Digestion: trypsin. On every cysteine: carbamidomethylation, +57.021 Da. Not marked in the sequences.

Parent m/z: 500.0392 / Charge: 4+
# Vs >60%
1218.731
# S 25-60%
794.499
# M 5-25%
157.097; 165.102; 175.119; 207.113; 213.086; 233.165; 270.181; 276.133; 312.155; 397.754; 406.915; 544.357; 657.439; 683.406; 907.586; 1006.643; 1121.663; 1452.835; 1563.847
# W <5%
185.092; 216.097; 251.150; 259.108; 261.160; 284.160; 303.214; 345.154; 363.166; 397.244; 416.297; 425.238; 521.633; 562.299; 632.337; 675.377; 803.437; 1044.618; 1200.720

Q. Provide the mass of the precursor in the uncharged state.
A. Multiplying (m/z − 1.00728) by 4 gives a neutral mass of 1996.128 Da.

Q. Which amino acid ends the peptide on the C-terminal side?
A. That is arginine (R).

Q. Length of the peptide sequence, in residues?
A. Peptide length = 17 residues.

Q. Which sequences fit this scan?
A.
1. GVIFQSFPDVLHLQLKR - 0.99

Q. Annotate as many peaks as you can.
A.
157.10 → b2
175.12 → y1
185.09 → internal-PD-CO
213.09 → internal-PD
216.10 → internal-QS
233.17 → internal-IF-CO
251.15 → internal-LH
261.16 → internal-IF
270.18 → b3
276.13 → internal-FQ
303.21 → y2
312.16 → internal-PDV
345.15 → internal-FQS-H2O
363.17 → internal-FQS
397.75 → y6++
406.92 → y10+++
416.30 → y3
425.24 → internal-PDVL
544.36 → y4
562.30 → internal-PDVLH
632.34 → b6
657.44 → y5
683.41 → y11++
794.50 → y6
907.59 → y7
1006.64 → y8
1200.72 → y10-H2O
1218.73 → y10
1452.84 → y12
1563.85 → b14-H2O

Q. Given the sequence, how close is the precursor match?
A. +0.9 ppm, based on a calculated m/z of 500.0387.

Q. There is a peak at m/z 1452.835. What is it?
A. The peak at m/z 1452.835 belongs to y12, i.e. the last 12 residues (SFPDVLHLQLKR), charge 1+.